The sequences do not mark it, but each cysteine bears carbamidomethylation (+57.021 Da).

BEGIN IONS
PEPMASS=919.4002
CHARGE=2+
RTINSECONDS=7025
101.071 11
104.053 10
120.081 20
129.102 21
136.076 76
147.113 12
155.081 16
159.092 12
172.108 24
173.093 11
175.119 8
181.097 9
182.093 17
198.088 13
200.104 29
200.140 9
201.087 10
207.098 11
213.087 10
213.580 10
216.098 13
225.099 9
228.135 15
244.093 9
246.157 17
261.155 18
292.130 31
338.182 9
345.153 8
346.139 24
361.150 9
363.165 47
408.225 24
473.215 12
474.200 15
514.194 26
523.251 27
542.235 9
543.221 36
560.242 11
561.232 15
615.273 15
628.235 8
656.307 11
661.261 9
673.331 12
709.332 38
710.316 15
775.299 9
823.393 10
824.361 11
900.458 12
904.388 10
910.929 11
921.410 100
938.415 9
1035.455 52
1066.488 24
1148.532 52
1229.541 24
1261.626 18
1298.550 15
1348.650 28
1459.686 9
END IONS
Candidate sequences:
  SHLDQELDQYMAEATS	very high
Precursor error: +1.2 ppm
Backbone bonds with an ion: 8 of 15
From protein: Chromatin target of PRMT1 protein C-terminal domain-containing protein (DPMN_007479, A0A9D4MUE1)
Residues: 238-253
Annotated peaks: immonium Q 101.071 | immonium M 104.053 | immonium Y 136.076 | y2 207.098 | b2 225.099 | b3 338.182 | b10++ 615.273 | b6 710.316 | b7 823.393 | b8 938.415 | b9 1066.488 | b10 1229.541

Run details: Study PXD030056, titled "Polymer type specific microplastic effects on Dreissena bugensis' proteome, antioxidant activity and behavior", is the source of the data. The sample was obtained from Dreissena rostriformis bugensis. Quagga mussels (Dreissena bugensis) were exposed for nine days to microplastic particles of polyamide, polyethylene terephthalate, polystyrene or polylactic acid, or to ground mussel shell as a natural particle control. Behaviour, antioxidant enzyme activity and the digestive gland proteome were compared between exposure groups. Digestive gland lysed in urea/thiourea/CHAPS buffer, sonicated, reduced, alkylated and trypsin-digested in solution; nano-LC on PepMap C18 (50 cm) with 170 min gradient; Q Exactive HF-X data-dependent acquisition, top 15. The digestion used trypsin. Recorded on Q Exactive HF-X.